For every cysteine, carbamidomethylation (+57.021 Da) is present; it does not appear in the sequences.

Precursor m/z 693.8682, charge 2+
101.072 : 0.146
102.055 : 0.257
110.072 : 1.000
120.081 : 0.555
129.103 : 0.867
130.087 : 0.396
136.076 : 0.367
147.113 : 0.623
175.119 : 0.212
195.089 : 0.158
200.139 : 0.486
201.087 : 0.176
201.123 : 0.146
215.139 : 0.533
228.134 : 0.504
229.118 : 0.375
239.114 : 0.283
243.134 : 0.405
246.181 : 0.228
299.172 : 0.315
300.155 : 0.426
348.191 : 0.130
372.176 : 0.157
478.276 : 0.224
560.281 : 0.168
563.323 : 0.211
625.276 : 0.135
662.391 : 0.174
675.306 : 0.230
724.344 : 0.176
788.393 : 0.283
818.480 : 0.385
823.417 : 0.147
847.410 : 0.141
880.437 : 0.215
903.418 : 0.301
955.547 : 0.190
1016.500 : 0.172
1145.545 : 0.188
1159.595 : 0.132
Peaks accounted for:
* 147.11 = y1 +K
* 246.18 = y2 +V
* 563.32 = y5 +GPY
* 662.39 = y6 +V
* 818.48 = y8 +GV
* 955.55 = y9 +H
* 478.28 = y9^2
* 229.12 = b2 +ID
* 300.16 = b3 +A
* 625.28 = b6 +MHG
* 724.34 = b7 +V
* 823.42 = b8 +V
* 880.44 = b9 +G
* 129.10 = y1-H2O
* 130.09 = y1-NH3
* 201.12 = a2
* 195.09 = internal-HG
* 110.07 = imm(H)
* 136.08 = imm(Y)
Best match: IDAMHGVVGPYVK at M+1 (highly likely)
Modified residues: none; Chemical formula: C63H100N16O17S

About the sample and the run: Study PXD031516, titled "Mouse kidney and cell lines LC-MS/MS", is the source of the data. The specimen is from Mus musculus. The study characterises ZNG1 (a COG0523 GTPase) as a zinc metallochaperone that activates the zinc metalloprotease METAP1 and regulates cellular zinc homeostasis. Mouse tissues from wild-type and Zng1 knockout mice, some fed a low-zinc diet, were analysed by shotgun and targeted or data-independent proteomics. Only a single wild-type run is deposited here. Sample details: genotype: wild type. Proteins were subjected to digestion with trypsin. Peptides were fragmented with HCD.